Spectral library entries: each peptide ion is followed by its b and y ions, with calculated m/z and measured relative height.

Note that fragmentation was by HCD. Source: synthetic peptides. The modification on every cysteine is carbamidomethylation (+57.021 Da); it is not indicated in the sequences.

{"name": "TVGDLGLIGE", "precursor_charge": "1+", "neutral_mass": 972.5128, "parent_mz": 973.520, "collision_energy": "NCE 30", "data": [[148.060, 7, "y1"], [201.123, 38, "b2"], [205.082, 13, "y2"], [258.145, 11, "b3"], [318.166, 33, "y3"], [373.172, 71, "b4"], [431.250, 5, "y4"], [486.256, 25, "b5"], [488.271, 9, "y5"], [543.277, 64, "b6"], [601.356, 7, "y6"], [656.361, 100, "b7"], [769.445, 22, "b8"]]}

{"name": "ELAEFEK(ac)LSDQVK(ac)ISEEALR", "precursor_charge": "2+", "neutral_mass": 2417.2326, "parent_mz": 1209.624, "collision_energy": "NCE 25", "data": [[175.119, 11, "y1"], [243.134, 2, "b2"], [288.203, 7, "y2"], [314.171, 4, "b3"], [359.240, 11, "y3"], [443.214, 8, "b4"], [488.283, 13, "y4"], [590.282, 9, "b5"], [617.325, 14, "y5"], [704.357, 100, "y6"], [719.325, 8, "b6"], [817.441, 41, "y7"], [850.465, 4, "y14(2+)"], [889.430, 30, "b7"], [914.986, 3, "y15(2+)"], [987.547, 60, "y8"], [988.520, 16, "y16(2+)"], [1002.514, 30, "b8"], [1053.042, 3, "y17(2+)"], [1086.615, 21, "y9"], [1088.560, 3, "y18(2+)"], [1089.546, 8, "b9"], [1204.573, 6, "b10"], [1214.674, 17, "y10"], [1329.701, 28, "y11"], [1332.632, 9, "b11"], [1416.733, 79, "y12"], [1431.700, 15, "b12"], [1529.817, 35, "y13"], [1601.806, 9, "b13"], [1699.922, 15, "y14"], [1714.890, 8, "b14"], [1828.965, 7, "y15"], [1976.033, 2, "y16"]]}

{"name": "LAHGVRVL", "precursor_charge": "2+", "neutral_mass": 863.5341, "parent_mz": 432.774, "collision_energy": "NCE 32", "data": [[132.102, 2, "y1"], [185.128, 3, "b2"], [317.693, 3, "b6(2+)"], [322.187, 7, "b3"], [340.714, 100, "y6(2+)"], [367.227, 2, "b7(2+)"], [376.232, 19, "y7(2+)"], [387.271, 2, "y3"], [486.340, 6, "y4"], [543.361, 70, "y5"], [680.420, 18, "y6"], [751.457, 6, "y7"]]}

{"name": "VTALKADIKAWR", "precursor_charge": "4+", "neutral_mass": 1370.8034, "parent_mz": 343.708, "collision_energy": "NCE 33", "data": [[175.119, 30, "y1"], [201.123, 8, "b2"], [272.160, 12, "b3"], [280.669, 15, "y4(2+)"], [337.211, 19, "y5(2+)"], [361.198, 20, "y2"], [367.557, 1, "y9(3+)"], [394.724, 5, "y6(2+)"], [430.243, 11, "y7(2+)"], [432.235, 100, "y3"], [494.290, 22, "y8(2+)"], [513.340, 2, "b5"], [550.832, 6, "y9(2+)"], [560.330, 45, "y4"], [586.351, 2, "y10(2+)"], [673.414, 15, "y5"], [788.441, 13, "y6"], [859.478, 27, "y7"], [987.573, 3, "y8"]]}

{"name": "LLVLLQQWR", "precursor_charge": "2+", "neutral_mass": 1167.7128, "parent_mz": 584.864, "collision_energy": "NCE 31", "data": [[175.119, 32, "y1"], [227.175, 100, "b2"], [326.244, 47, "b3"], [361.198, 10, "y2"], [365.703, 4, "y5(2+)"], [422.245, 5, "y6(2+)"], [439.328, 14, "b4"], [489.257, 17, "y3"], [552.412, 3, "b5"], [617.315, 53, "y4"], [730.399, 79, "y5"], [843.484, 88, "y6"], [942.552, 85, "y7"], [1055.636, 7, "y8"]]}

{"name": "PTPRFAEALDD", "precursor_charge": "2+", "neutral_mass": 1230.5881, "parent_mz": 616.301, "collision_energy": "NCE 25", "data": [[134.045, 13, "y1"], [199.108, 84, "b2"], [249.072, 100, "y2"], [362.156, 20, "y3"], [400.208, 4, "b7(2+)"], [433.193, 7, "y4"], [435.727, 26, "b8(2+)"], [452.262, 4, "b4"], [492.269, 10, "b9(2+)"], [517.251, 3, "y9(2+)"], [549.783, 16, "b10(2+)"], [562.235, 4, "y5"], [599.330, 5, "b5"], [670.367, 6, "b6"], [799.410, 12, "b7"], [870.447, 25, "b8"], [983.531, 14, "b9"], [1033.495, 21, "y9"]]}

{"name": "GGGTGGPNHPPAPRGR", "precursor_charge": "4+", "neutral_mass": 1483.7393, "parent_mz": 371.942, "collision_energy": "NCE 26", "data": [[115.050, 14, "b2"], [172.072, 4, "b3"], [250.817, 12, "y7(3+)"], [273.119, 2, "b4"], [278.669, 1, "y5(2+)"], [296.503, 4, "y8(3+)"], [327.196, 19, "y6(2+)"], [366.869, 19, "y10(3+)"], [375.722, 100, "y7(2+)"], [385.876, 25, "y11(3+)"], [404.883, 60, "y12(3+)"], [438.566, 12, "y13(3+)"], [444.252, 12, "y8(2+)"], [457.573, 7, "y14(3+)"], [501.273, 7, "y9(2+)"], [549.799, 12, "y10(2+)"], [578.310, 8, "y11(2+)"], [606.821, 18, "y12(2+)"], [653.384, 4, "y6"], [750.437, 3, "y7"]]}

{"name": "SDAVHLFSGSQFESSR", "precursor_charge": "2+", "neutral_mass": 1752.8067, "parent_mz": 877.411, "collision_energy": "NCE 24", "data": [[175.119, 6, "y1"], [262.151, 2, "y2"], [274.103, 18, "b3"], [349.183, 9, "y3"], [373.172, 6, "b4"], [478.226, 6, "y4"], [510.231, 47, "b5"], [623.315, 64, "b6"], [625.294, 7, "y5"], [691.328, 100, "y12(2+)"], [740.863, 15, "y13(2+)"], [753.353, 4, "y6"], [770.383, 33, "b7"], [776.381, 41, "y14(2+)"], [840.385, 5, "y7"], [857.415, 12, "b8"], [897.406, 30, "y8"], [914.437, 4, "b9"], [984.438, 48, "y9"], [1131.506, 95, "y10"], [1244.591, 54, "y11"], [1381.650, 29, "y12"], [1405.638, 8, "b13"]]}

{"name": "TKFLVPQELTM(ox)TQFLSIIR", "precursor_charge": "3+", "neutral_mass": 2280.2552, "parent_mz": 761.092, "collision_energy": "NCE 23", "data": [[175.119, 3, "y1"], [230.150, 4, "b2"], [288.203, 3, "y2"], [377.218, 1, "b3"], [401.287, 3, "y3"], [472.266, 2, "b8(2+)"], [488.319, 14, "y4"], [490.302, 6, "b4"], [528.808, 1, "b9(2+)"], [562.810, 2, "y9(2+)"], [579.332, 1, "b10(2+)"], [589.371, 56, "b5"], [601.403, 9, "y5"], [613.334, 4, "y10(2+)"], [652.850, 2, "b11(2+)"], [669.876, 2, "y11(2+)"], [703.373, 1, "b12(2+)"], [748.472, 18, "y6"], [767.403, 4, "b13(2+)"], [814.482, 1, "b7"], [840.937, 4, "b14(2+)"], [846.953, 100, "y14(2+)"], [876.530, 6, "y7"], [896.487, 7, "y15(2+)"], [897.479, 5, "b15(2+)"], [943.525, 3, "b8"], [977.578, 8, "y8"], [1026.564, 1, "y17(2+)"], [1056.609, 3, "b9"], [1124.613, 3, "y9"], [1157.656, 2, "b10"], [1225.661, 5, "y10"], [1304.692, 1, "b11"], [1338.745, 1, "y11"]]}

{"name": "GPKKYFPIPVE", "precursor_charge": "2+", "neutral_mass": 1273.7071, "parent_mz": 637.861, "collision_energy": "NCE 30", "data": [[148.060, 9, "y1"], [155.081, 3, "b2"], [247.129, 9, "y2"], [283.176, 4, "b3"], [344.182, 100, "y3"], [409.732, 6, "b7(2+)"], [411.271, 5, "b4"], [457.266, 2, "y4"], [466.274, 12, "b8(2+)"], [514.800, 18, "b9(2+)"], [554.318, 3, "y5"], [564.334, 13, "b10(2+)"], [574.335, 7, "b5"], [701.387, 2, "y6"], [721.403, 16, "b6"], [818.456, 6, "b7"], [931.540, 64, "b8"], [992.545, 1, "y8"]]}

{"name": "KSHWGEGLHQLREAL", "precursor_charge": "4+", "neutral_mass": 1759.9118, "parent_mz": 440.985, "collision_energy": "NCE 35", "data": [[132.102, 28, "y1"], [177.100, 3, "b3(2+)"], [203.139, 6, "y2"], [216.134, 4, "b2"], [344.839, 9, "b9(3+)"], [353.193, 20, "b3"], [391.683, 5, "b7(2+)"], [433.746, 48, "y7(2+)"], [448.225, 3, "b8(2+)"], [488.283, 32, "y4"], [490.288, 3, "y8(2+)"], [515.936, 12, "y13(3+)"], [516.754, 4, "b9(2+)"], [518.799, 20, "y9(2+)"], [520.267, 3, "b13(3+)"], [539.273, 11, "b4"], [544.946, 26, "y14(3+)"], [583.320, 5, "y10(2+)"], [601.367, 73, "y5"], [611.831, 62, "y11(2+)"], [704.870, 33, "y12(2+)"], [729.425, 100, "y6"], [782.358, 7, "b7"], [866.484, 32, "y7"], [895.442, 5, "b8"], [1036.590, 6, "y9"]]}

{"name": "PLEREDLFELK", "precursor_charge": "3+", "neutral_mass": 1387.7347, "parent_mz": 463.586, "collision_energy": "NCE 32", "data": [[147.113, 59, "y1"], [211.144, 8, "b2"], [248.648, 2, "b4(2+)"], [260.197, 65, "y2"], [313.169, 1, "b5(2+)"], [340.187, 1, "b3"], [370.682, 45, "b6(2+)"], [389.239, 7, "y3"], [427.224, 17, "b7(2+)"], [496.288, 2, "b4"], [500.759, 6, "b8(2+)"], [525.285, 7, "y8(2+)"], [536.308, 11, "y4"], [565.280, 9, "b9(2+)"], [589.806, 44, "y9(2+)"], [646.348, 100, "y10(2+)"], [649.392, 8, "y5"], [740.357, 23, "b6"], [764.419, 2, "y6"], [853.441, 38, "b7"], [893.461, 2, "y7"], [1000.510, 18, "b8"], [1129.552, 15, "b9"]]}